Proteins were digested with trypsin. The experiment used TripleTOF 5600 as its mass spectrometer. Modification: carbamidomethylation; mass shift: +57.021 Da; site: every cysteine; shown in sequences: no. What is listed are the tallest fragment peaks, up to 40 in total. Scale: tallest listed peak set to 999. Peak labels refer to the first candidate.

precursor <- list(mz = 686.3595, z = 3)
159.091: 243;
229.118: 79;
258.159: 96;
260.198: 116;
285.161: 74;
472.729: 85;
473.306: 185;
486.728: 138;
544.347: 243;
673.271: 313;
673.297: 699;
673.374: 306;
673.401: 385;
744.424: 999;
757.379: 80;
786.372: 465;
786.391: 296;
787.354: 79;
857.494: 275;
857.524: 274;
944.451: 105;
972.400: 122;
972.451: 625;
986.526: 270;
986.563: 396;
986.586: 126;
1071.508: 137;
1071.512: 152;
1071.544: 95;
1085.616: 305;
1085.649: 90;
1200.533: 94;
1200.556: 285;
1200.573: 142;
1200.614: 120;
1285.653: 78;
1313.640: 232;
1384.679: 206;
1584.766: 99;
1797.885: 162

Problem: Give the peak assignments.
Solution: 159.091 is imm W; 229.118 is internal DL; 258.159 is b2; 260.198 is y2; 473.306 is y4; 486.728 is b8 2+; 544.347 is y5; 673.297 is b6; 673.401 is y6; 744.424 is y7; 757.379 is b13 2+; 786.372 is b7; 857.524 is y8; 972.451 is b8; 986.563 is y9; 1071.512 is b9; 1085.616 is y10; 1200.573 is b10; 1285.653 is a11; 1313.640 is b11; 1384.679 is b12; 1584.766 is b14; 1797.885 is b16

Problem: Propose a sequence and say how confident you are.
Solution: TREGNDLWVELAEANVLK, probability 0.99

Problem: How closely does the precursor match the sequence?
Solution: Error -1.1 ppm vs. calculated m/z 686.3602.